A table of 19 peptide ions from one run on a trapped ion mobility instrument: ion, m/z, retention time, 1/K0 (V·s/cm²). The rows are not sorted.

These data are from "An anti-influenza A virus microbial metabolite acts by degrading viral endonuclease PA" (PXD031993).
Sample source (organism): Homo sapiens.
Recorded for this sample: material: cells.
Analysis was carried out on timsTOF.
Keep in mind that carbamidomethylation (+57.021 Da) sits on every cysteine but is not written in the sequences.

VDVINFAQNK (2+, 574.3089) RT 42.3 min; 1/K0 = 0.917
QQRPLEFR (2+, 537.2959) RT 17.4 min; 1/K0 = 0.881
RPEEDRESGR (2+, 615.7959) RT 3.1 min; 1/K0 = 0.882
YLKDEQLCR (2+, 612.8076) RT 13.5 min; 1/K0 = 0.945
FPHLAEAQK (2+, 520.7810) RT 20.3 min; 1/K0 = 0.857
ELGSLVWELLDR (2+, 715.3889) RT 88.7 min; 1/K0 = 1.000
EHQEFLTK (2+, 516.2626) RT 12.9 min; 1/K0 = 0.852
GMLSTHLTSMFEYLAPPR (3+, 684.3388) RT 79.4 min; 1/K0 = 0.887
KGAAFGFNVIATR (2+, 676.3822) RT 48.6 min; 1/K0 = 1.008
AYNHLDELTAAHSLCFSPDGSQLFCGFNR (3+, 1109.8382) RT 73.2 min; 1/K0 = 1.084
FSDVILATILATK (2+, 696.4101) RT 85.1 min; 1/K0 = 0.995
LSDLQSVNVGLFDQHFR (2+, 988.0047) RT 65.8 min; 1/K0 = 1.254
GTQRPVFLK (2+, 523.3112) RT 21.0 min; 1/K0 = 0.905
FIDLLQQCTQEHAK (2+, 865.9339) RT 45.9 min; 1/K0 = 1.131
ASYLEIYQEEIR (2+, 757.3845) RT 59.9 min; 1/K0 = 1.022
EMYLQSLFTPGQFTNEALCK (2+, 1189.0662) RT 83.5 min; 1/K0 = 1.280
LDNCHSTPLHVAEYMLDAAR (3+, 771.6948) RT 64.0 min; 1/K0 = 0.937
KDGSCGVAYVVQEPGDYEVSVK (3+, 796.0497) RT 46.3 min; 1/K0 = 0.935
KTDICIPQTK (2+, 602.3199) RT 20.0 min; 1/K0 = 0.923